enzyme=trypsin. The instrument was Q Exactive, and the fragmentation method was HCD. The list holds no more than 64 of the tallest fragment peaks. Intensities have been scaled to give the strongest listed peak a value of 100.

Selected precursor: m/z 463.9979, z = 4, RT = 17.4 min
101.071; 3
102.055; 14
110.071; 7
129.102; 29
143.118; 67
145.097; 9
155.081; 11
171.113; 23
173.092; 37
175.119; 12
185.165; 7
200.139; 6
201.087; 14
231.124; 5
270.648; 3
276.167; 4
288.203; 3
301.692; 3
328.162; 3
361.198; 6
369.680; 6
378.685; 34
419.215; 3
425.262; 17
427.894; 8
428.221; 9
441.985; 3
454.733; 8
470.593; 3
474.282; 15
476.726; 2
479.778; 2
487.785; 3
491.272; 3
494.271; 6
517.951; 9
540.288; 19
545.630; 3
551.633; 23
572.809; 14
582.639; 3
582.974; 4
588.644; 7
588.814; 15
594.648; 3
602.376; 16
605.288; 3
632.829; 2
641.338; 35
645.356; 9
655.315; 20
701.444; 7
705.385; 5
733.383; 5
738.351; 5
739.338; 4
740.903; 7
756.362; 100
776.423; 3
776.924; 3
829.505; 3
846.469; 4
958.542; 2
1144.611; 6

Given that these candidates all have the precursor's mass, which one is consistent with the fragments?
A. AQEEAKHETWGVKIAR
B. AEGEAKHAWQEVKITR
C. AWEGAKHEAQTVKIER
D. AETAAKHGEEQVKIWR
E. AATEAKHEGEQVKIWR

D, that is, AETAAKHGEEQVKIWR. b and y ions matched: 3 for A, 5 for B, 5 for C, 22 for D and 18 for E.

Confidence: high, 99%
Annotated peaks:
173.092: a2
641.338: y10^2
551.633: y14^3
602.376: y4
474.282: y3
102.055: imm(E)
201.087: b2
572.809: y9^2
175.119: y1
517.951: y13^3
427.894: y10^3
701.444: y5
740.903: y12^2
110.071: imm(H)
1144.611: y9
361.198: y2
494.271: y12^3
705.385: y11^2
594.648: y15^3
470.593: y11^3
776.924: y13^2 13C
829.505: y6
776.423: y13^2
301.692: y4^2
101.071: imm(Q)
958.542: y7
632.829: y10-NH3^2
479.778: y7^2